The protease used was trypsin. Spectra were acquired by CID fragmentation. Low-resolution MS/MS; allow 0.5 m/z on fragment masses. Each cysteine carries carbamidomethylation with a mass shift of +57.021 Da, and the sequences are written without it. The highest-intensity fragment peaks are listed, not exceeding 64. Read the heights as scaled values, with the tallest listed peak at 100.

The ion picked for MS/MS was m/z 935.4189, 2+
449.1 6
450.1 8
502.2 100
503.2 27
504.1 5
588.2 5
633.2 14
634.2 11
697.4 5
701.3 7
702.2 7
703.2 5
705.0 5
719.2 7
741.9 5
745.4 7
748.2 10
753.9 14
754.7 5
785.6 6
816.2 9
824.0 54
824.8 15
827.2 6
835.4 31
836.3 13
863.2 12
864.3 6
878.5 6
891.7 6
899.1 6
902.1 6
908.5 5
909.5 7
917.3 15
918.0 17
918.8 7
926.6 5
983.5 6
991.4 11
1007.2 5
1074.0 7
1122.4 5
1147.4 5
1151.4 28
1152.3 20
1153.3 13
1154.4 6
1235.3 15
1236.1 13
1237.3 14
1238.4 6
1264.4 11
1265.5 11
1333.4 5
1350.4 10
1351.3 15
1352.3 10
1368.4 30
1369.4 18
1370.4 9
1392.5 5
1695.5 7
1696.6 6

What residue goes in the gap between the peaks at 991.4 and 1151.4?
With a residue mass of 160.0, cysteine (C) with carbamidomethylation matches the gap of 160.0.

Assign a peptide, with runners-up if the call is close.
1) SIYNQLCQDDMPMVR 0.99

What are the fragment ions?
[(450.1, "a4"), (502.2, "y4"), (503.2, "y4+i"), (588.2, "b5-H2O"), (633.2, "y5"), (701.3, "b6-H2O"), (702.2, "b6-NH3"), (719.2, "b6"), (748.2, "y6"), (753.9, "y12^2"), (835.4, "y13^2"), (863.2, "y7"), (864.3, "y7+i"), (891.7, "y14^2"), (991.4, "y8"), (1122.4, "b9"), (1151.4, "y9"), (1152.3, "y9+i"), (1237.3, "b10"), (1238.4, "b10+i"), (1264.4, "y10"), (1368.4, "b11"), (1369.4, "b11+i"), (1392.5, "y11")]

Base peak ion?
That's y4 at m/z 502.2, in other words the last 4 residues (PMVR), charge 1+.

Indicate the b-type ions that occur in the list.
b6, b9, b10 and b11.